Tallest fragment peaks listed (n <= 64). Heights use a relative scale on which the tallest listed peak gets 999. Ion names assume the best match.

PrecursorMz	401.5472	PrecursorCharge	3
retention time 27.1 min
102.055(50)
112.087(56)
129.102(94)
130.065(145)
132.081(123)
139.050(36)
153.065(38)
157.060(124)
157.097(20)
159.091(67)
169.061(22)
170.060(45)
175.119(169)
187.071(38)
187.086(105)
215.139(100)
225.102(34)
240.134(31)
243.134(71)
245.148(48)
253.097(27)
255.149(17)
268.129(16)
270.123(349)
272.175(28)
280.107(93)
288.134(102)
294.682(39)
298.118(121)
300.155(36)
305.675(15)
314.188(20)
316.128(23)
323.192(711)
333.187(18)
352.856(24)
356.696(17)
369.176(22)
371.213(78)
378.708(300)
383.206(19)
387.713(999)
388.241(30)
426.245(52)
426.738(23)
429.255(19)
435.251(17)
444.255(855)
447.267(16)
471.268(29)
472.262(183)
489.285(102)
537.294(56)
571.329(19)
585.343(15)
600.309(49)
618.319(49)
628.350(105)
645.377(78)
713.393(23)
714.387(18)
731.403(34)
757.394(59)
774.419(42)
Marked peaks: 175.119 y1 | 388.241 y3 | 489.285 y4 | 245.148 y4^2 | 294.682 y5^2 | 645.377 y6 | 323.192 y6^2 | 774.419 y7 | 387.713 y7^2 | 444.255 y8^2 | 537.294 y9^2 | 316.128 b2 | 371.213 y3-NH3 | 472.262 y4-NH3 | 571.329 y5-NH3 | 628.350 y6-NH3 | 757.394 y7-NH3 | 378.708 y7-H2O^2 | 435.251 y8-H2O^2 | 298.118 b2-H2O | 102.055 a1 | 288.134 a2 | 129.102 GV-CO internal | 157.097 GV internal | 169.061 EG-H2O internal | 187.071 EG internal | 215.139 IE-CO internal | 243.134 IE internal | 300.155 IEG internal | 112.087 R-NH3 immonium | 159.091 W immonium
Match: EWIEGVTGRR [confident, 99%]
Modifications: none | Calculated monoisotopic mass: 1201.6204 Da | Error: -0.5 ppm | Explained intensity: 74% | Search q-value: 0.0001 | Species: Homo sapiens | Order not shown by the fragments: G8-R9

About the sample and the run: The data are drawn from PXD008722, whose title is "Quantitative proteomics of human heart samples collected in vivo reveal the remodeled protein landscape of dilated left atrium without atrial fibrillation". Derived from Homo sapiens. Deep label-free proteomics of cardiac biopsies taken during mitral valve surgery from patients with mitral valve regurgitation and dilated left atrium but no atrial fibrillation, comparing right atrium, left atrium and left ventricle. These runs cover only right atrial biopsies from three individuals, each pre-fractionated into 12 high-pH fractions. Proteins were cut into peptides with trypsin. Fragmentation by HCD; spectra measured on Q Exactive.